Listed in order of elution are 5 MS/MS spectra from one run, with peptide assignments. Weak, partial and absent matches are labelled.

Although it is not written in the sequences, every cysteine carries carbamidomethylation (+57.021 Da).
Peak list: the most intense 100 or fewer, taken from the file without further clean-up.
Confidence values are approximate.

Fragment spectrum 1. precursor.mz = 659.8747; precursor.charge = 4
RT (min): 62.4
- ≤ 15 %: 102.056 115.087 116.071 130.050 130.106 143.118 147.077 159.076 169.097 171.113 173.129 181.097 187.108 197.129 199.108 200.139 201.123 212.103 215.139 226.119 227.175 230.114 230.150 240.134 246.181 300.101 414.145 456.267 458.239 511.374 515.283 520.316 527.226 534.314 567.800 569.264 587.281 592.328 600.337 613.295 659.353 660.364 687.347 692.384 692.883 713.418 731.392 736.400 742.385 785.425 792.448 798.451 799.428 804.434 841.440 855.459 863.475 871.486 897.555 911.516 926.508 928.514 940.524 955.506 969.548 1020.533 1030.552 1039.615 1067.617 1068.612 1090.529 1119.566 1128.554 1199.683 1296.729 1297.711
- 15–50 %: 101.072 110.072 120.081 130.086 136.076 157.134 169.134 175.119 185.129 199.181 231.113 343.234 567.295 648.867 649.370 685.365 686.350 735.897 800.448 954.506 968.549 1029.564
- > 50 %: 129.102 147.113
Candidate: ILKRPTSN(+0.98)GVVSSPNSTSRPTLPVK
Probability correct: 0.99
Not ruled out: none close
Peak annotations:
* 147.113 = y1
* 246.181 = y2
* 343.234 = y3
* 897.555 = y8
* 1199.683 = y11
* 600.337 = y11++
* 1296.729 = y12
* 648.867 = y12++
* 692.384 = y13++
* 735.897 = y14++
* 785.425 = y15++
* 863.475 = y17++
* 227.175 = b2
* 511.374 = b4
* 911.516 = b8
* 456.267 = b8++
* 968.549 = b9
* 1067.617 = b10
* 534.314 = b10++
* 129.102 = y1-H2O
* 130.086 = y1-NH3
* 169.134 = b3-H2O++
* 199.181 = a2
* 130.106 = y1-H2O M+1
* 649.370 = y12++ M+1
* 692.883 = y13++ M+1
* 736.400 = y14++ M+1
* 969.548 = b9 M+1
* 1068.612 = b10 M+1

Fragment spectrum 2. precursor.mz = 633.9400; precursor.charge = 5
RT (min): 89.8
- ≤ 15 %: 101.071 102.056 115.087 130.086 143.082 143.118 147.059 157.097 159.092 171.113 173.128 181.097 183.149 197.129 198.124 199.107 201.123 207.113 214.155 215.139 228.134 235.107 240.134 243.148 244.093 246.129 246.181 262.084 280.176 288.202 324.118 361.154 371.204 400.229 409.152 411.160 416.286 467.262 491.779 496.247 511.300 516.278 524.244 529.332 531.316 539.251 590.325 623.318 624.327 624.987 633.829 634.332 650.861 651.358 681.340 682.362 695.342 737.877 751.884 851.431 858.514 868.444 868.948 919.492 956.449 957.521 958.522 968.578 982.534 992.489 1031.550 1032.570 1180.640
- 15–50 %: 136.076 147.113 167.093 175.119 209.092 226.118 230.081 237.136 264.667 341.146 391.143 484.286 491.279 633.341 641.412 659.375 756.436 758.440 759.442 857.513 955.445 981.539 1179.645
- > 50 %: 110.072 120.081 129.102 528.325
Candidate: NKQLPSAGPDKNLVTGDHIPTPQDLPQRK with an M+1 precursor
Probability correct: 0.55
Not ruled out: NKQLPSAGPDKN(+0.98)LVTGDHIPTPQDLPQRK - 0.30
Peak annotations, taking the likeliest candidate:
* 147.113 = y1
* 528.325 = y4
* 264.667 = y4++
* 641.412 = y5
* 756.436 = y6
* 981.539 = y8
* 491.279 = y8++
* 1179.645 = y10
* 590.325 = y10++
* 243.148 = b2
* 371.204 = b3
* 484.286 = b4
* 682.362 = b13++
* 868.444 = b17++
* 624.987 = b18+++
* 129.102 = y1-H2O
* 130.086 = y1-NH3
* 511.300 = y4-NH3
* 226.118 = b2-NH3
* 467.262 = b4-NH3
* 651.358 = b6-NH3
* 496.247 = b10-NH3++
* 341.146 = internal PQD
* 411.160 = internal TGDH
* 101.071 = Q immonium
* 110.072 = H immonium
* 491.779 = y8++ M+1
* 529.332 = y4 M+1
* 868.948 = b17++ M+1
* 982.534 = y8 M+1
* 1180.640 = y10 M+1

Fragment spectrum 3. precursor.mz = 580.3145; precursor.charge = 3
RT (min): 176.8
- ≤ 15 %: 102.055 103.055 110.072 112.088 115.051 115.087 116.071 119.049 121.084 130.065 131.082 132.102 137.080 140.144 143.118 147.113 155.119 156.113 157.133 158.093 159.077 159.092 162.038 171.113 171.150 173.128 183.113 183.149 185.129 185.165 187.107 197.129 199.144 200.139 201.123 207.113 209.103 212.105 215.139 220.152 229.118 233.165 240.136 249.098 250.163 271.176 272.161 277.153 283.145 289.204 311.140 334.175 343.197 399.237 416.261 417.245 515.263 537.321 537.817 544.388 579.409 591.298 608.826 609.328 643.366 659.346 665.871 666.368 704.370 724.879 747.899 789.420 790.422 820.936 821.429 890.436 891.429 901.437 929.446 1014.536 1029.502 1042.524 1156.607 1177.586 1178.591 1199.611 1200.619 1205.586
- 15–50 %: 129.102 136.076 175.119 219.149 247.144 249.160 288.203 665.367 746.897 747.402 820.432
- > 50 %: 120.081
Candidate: VFYIGLRGEWTELR
Probability correct: 0.99
Not ruled out: none close
Peak annotations:
* 175.119 = y1
* 288.203 = y2
* 417.245 = y3
* 704.370 = y5
* 890.436 = y7
* 608.826 = y10++
* 665.367 = y11++
* 746.897 = y12++
* 820.432 = y13++
* 247.144 = b2
* 158.093 = y1-NH3
* 271.176 = y2-NH3
* 399.237 = y3-H2O
* 1029.502 = y8-NH3
* 515.263 = y8-NH3++
* 1199.611 = y10-NH3
* 219.149 = a2
* 143.118 = internal IG-CO
* 171.113 = internal IG
* 249.160 = internal YI-CO
* 277.153 = internal YI
* 283.145 = internal FY-CO
* 311.140 = internal FY
* 334.175 = internal YIG
* 102.055 = E immonium
* 112.088 = R-NH3 immonium
* 120.081 = F immonium
* 136.076 = Y immonium
* 159.092 = W immonium
* 121.084 = F immonium M+1
* 137.080 = Y immonium M+1
* 220.152 = a2 M+1
* 250.163 = internal YI-CO M+1
* 289.204 = y2 M+1
* 609.328 = y10++ M+1
* 665.871 = y11++ M+1
* 666.368 = y11++ M+2
* 747.402 = y12++ M+1
* 747.899 = y12++ M+2
* 820.936 = y13++ M+1
* 1200.619 = y10-NH3 M+1

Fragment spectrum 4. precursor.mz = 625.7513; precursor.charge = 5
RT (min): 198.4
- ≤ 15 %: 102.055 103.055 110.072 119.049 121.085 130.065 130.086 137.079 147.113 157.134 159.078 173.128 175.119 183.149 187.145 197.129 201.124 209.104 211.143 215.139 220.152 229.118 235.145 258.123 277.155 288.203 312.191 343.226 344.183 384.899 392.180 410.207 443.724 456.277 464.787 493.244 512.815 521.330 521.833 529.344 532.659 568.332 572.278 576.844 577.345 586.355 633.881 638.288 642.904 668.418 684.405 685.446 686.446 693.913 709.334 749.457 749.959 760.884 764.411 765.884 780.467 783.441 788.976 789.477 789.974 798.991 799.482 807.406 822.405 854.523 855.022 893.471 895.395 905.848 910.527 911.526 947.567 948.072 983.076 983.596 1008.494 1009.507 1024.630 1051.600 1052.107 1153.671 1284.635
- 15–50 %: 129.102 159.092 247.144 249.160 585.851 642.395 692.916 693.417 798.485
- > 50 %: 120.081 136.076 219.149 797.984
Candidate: FVYLDEKQHAWLPLTIEIKDRLQLR
Probability correct: 0.99
Not ruled out: none close
Peak annotations:
* 175.119 = y1
* 288.203 = y2
* 529.344 = y4
* 685.446 = y5
* 343.226 = y5++
* 464.787 = y7++
* 521.330 = y8++
* 585.851 = y9++
* 642.395 = y10++
* 692.916 = y11++
* 749.457 = y12++
* 797.984 = y13++
* 854.523 = y14++
* 947.567 = y15++
* 983.076 = y16++
* 905.848 = y22+++
* 247.144 = b2
* 410.207 = b3
* 765.884 = b12++
* 668.418 = y5-NH3
* 783.441 = y6-NH3
* 456.277 = y7-NH3++
* 1024.630 = y8-NH3
* 512.815 = y8-NH3++
* 1153.671 = y9-NH3
* 576.844 = y9-H2O++
* 633.881 = y10-NH3++
* 684.405 = y11-NH3++
* 788.976 = y13-H2O++
* 789.477 = y13-NH3++
* 572.278 = b9-NH3++
* 219.149 = a2
* 183.149 = internal LP-CO
* 187.145 = internal LT-CO
* 197.129 = internal LT-H2O
* 201.124 = internal LD-CO
* 209.104 = internal HA
* 211.143 = internal LP
* 215.139 = internal LT
* 229.118 = internal LD
* 249.160 = internal YL-CO
* 258.123 = internal AW
* 277.155 = internal YL
* 312.191 = internal PLT
* 344.183 = internal TIE
* 392.180 = internal YLD
* 102.055 = E immonium
* 110.072 = H immonium
* 120.081 = F immonium
* 136.076 = Y immonium
* 159.092 = W immonium
* 121.085 = F immonium M+1
* 137.079 = Y immonium M+1
* 220.152 = a2 M+1
* 521.833 = y8++ M+1
* 577.345 = y9-H2O++ M+1
* 586.355 = y9++ M+1
* 686.446 = y5 M+1
* 693.417 = y11++ M+1
* 693.913 = y11++ M+2
* 749.959 = y12++ M+1
* 789.974 = y13-NH3++ M+1
* 798.485 = y13++ M+1
* 798.991 = y13++ M+2
* 855.022 = y14++ M+1
* 948.072 = y15++ M+1

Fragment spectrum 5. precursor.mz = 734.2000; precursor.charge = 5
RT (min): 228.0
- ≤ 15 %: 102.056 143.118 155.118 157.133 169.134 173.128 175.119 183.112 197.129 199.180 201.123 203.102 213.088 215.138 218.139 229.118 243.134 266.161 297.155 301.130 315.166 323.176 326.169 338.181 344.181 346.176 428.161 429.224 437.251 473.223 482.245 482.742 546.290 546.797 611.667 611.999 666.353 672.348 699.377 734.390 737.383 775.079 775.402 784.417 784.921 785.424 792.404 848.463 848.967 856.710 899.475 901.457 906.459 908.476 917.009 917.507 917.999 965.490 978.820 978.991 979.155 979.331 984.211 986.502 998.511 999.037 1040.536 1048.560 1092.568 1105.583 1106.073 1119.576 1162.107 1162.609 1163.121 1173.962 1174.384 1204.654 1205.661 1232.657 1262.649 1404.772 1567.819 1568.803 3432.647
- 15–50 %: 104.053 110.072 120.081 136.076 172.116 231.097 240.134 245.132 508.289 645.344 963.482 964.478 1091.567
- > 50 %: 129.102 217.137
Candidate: MLTELEKALNSIIDVYHKYSLIKGNFHAVYR with an M+1 precursor
Probability correct: 0.80
Not ruled out: MLTELEKALN(+0.98)SIIDVYHKYSLIKGNFHAVYR - 0.10
Peak annotations, taking the likeliest candidate:
* 175.119 = y1
* 338.181 = y2
* 437.251 = y3
* 508.289 = y4
* 645.344 = y5
* 323.176 = y5++
* 792.404 = y6
* 906.459 = y7
* 963.482 = y8
* 482.245 = y8++
* 1091.567 = y9
* 546.290 = y9++
* 1204.654 = y10
* 1404.772 = y12
* 1567.819 = y13
* 784.417 = y13++
* 848.463 = y14++
* 917.009 = y15++
* 611.667 = y15+++
* 998.511 = y16++
* 1105.583 = y18++
* 737.383 = y18+++
* 1162.107 = y19++
* 775.079 = y19+++
* 245.132 = b2
* 346.176 = b3
* 775.402 = y6-NH3
* 908.476 = b16-H2O++
* 217.137 = a2
* 173.128 = internal SI-CO
* 183.112 = internal SI-H2O
* 197.129 = internal LT-H2O
* 201.123 = internal SI
* 203.102 = internal TE-CO
* 213.088 = internal TE-H2O
* 215.138 = internal LT
* 229.118 = internal ID
* 231.097 = internal TE
* 243.134 = internal EL
* 266.161 = internal HK
* 297.155 = internal LNS-H2O
* 301.130 = internal YH
* 315.166 = internal LNS
* 326.169 = internal LTE-H2O
* 344.181 = internal LTE
* 429.224 = internal YHK
* 473.223 = internal TELE
* 102.056 = E immonium
* 104.053 = M immonium
* 110.072 = H immonium
* 120.081 = F immonium
* 136.076 = Y immonium
* 218.139 = a2 M+1
* 482.742 = y8++ M+1
* 611.999 = y15+++ M+1
* 784.921 = y13++ M+1
* 848.967 = y14++ M+1
* 917.507 = y15++ M+1
* 964.478 = y8 M+1
* 965.490 = y8 M+2
* 1092.568 = y9 M+1
* 1162.609 = y19++ M+1
* 1205.661 = y10 M+1

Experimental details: This sample is of Homo sapiens origin. Recorded for this sample: material: peripheral blood mononuclear cells; treatment: untreated control; extract: cytoplasmic proteins; method: LC-MS/MS, Q Exactive. Protein cleavage by trypsin. Note that fragmentation was by HCD.